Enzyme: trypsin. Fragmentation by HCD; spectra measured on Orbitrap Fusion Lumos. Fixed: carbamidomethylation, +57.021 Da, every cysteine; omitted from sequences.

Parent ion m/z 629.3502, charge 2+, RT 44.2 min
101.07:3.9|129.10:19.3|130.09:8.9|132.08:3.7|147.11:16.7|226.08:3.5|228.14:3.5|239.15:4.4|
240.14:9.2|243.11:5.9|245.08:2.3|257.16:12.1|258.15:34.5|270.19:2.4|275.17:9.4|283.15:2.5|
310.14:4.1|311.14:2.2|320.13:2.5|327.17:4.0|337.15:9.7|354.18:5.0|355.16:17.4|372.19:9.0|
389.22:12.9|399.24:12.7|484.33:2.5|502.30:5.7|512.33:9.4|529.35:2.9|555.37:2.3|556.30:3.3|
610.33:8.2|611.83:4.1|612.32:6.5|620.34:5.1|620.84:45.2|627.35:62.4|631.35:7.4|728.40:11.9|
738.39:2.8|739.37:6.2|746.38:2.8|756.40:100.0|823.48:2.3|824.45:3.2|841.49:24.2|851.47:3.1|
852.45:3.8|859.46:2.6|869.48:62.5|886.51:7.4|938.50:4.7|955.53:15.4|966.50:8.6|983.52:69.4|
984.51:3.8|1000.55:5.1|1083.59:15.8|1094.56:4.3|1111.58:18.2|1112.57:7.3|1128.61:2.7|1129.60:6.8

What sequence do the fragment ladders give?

The precursor appears at m/z 629.3502 with charge 2+; its neutral mass is 1256.686 Da.

Beginning at water plus a proton (19.018), read the y ions from the C-terminus:
y1 147.11: +128.09 = K
y2 275.17: +128.06 = Q
y3 389.22: +114.05 = N
y4 502.30: +113.08 = L/I
y5 631.35: +129.05 = E
y6 746.38: +115.03 = D
y7 859.46: +113.08 = L/I
Beyond the last y ion, up to the whole peptide (MH+): 398.23 = a gap, left open

b ions, from the N-terminus, starting at a proton (1.007):
b2 270.19: +269.18 = a gap that could be L/I + R
b3 399.24: +129.05 = E
b4 512.33: +113.09 = L/I
b5 627.35: +115.02 = D
b6 756.40: +129.05 = E
b7 869.48: +113.08 = L/I
b8 983.52: +114.04 = N
b9 1111.58: +128.06 = Q
From: last b ion; to: whole peptide (MH+ - H2O); difference: 128.10 = K

Together the steps give {269.18}ELDELNQK, with each open stretch written as its mass. Mass does not tell L from I, so L stands for either.

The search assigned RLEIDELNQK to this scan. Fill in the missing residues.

The gap of 269.18 is RL, calculated 269.185.
Whole peptide: calculated 1256.672 Da, measured 1256.686.

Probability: 99%
Ion assignments: 147.11 -> y1 | 275.17 -> y2 | 389.22 -> y3 | 502.30 -> y4 | 631.35 -> y5 | 746.38 -> y6 | 859.46 -> y7 | 270.19 -> b2 | 399.24 -> b3 | 512.33 -> b4 | 627.35 -> b5 | 756.40 -> b6 | 869.48 -> b7 | 983.52 -> b8 | 1111.58 -> b9 | 556.30 -> b9++ | 129.10 -> y1-H2O | 130.09 -> y1-NH3 | 257.16 -> y2-H2O | 258.15 -> y2-NH3 | 372.19 -> y3-NH3 | 610.33 -> b5-NH3 | 738.39 -> b6-H2O | 739.37 -> b6-NH3 | 851.47 -> b7-H2O | 966.50 -> b8-NH3 | 1094.56 -> b9-NH3 | 484.33 -> a4 | 728.40 -> a6 | 841.49 -> a7 | 955.53 -> a8 | 1083.59 -> a9 | 620.34 -> p-H2O++ | 620.84 -> p-NH3++ | 228.14 -> internal LN | 243.11 -> internal NQ | 245.08 -> internal DE | 101.07 -> Imm-Q